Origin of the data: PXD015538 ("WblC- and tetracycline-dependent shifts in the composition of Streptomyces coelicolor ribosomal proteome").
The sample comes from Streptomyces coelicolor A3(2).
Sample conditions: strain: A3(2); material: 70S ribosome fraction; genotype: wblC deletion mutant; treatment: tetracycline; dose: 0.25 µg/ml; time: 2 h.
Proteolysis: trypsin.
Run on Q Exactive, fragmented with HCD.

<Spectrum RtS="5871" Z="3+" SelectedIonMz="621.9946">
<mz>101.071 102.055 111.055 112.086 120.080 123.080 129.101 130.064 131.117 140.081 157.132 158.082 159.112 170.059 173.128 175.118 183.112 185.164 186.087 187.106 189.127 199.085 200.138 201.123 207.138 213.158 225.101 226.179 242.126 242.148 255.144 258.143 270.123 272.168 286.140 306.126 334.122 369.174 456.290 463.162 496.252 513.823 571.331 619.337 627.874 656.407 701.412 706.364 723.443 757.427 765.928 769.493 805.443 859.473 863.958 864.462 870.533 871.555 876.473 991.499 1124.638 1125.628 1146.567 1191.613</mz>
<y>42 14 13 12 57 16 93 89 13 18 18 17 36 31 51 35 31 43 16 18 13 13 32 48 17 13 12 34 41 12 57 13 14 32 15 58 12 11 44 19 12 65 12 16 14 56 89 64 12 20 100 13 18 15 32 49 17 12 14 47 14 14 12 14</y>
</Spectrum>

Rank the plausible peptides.
M(ox)WEFLDRTLSLALPR (confidence 98%)

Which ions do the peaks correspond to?
mz,ion
765.93,y13^2+
701.41,y12^2+
513.82,y9^2+
306.13,a2
120.08,immonium F
255.14,y2-NH3
656.41,y6
456.29,y4
175.12,y1
272.17,y2
757.43,y13-NH3^2+
463.16,b3
870.53,y8
102.06,immonium E
1124.64,y10-NH3
627.87,y11^2+
270.12,b2-CH4SO
769.49,y7
571.33,y10^2+
334.12,b2
112.09,immonium R-NH3
Further peaks fit a co-eluting peptide: VLGQGEISVALQVTVDAVSGSAKEK (4+), giving b2 213.16, y6 619.34, y7 706.36, y9 876.47, y10 991.50, y12 1191.61